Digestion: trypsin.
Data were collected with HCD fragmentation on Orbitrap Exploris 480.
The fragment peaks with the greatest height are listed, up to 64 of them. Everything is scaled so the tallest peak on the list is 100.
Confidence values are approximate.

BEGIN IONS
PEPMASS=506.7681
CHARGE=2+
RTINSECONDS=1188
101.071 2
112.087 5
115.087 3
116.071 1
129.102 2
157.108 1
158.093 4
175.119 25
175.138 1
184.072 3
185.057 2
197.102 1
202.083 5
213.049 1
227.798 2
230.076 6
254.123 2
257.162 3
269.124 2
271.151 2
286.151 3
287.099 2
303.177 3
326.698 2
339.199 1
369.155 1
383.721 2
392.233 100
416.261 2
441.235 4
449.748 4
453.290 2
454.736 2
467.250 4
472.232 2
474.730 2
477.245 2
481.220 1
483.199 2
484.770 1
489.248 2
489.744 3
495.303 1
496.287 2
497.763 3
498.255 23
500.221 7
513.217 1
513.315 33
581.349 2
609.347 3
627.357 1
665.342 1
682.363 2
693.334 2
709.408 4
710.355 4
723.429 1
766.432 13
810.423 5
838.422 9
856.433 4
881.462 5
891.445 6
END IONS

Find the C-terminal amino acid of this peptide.
Residue: arginine (R).

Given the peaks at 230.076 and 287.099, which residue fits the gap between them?
For a gap of 57.023, the match is glycine (G), with residue mass 57.021.

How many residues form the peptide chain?
Number of residues: 9.

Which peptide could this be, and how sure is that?
NDGGRPIQR
P(correct): 0.99

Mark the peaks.
175.119	y1
303.177	y2
416.261	y3
513.315	y4
257.162	y4(2+)
392.233	y7(2+)
449.748	y8(2+)
230.076	b2
287.099	b3
500.221	b5
710.355	b7
838.422	b8
157.108	y1-H2O
158.093	y1-NH3
286.151	y2-NH3
495.303	y4-H2O
496.287	y4-NH3
326.698	y5-NH3(2+)
709.408	y6-NH3
766.432	y7-NH3
383.721	y7-NH3(2+)
881.462	y8-NH3
441.235	y8-NH3(2+)
213.049	b2-NH3
483.199	b5-NH3
693.334	b7-NH3
202.083	a2
682.363	a7
810.423	a8
497.763	p-H2O(2+)
498.255	p-NH3(2+)
271.151	internal-GGR
101.071	Imm-Q
112.087	Imm-R-NH3

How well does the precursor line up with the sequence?
The theoretical value, m/z 506.7678, yields a relative error of +0.6 ppm.

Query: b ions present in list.
b2, b3, b5, b7 and b8.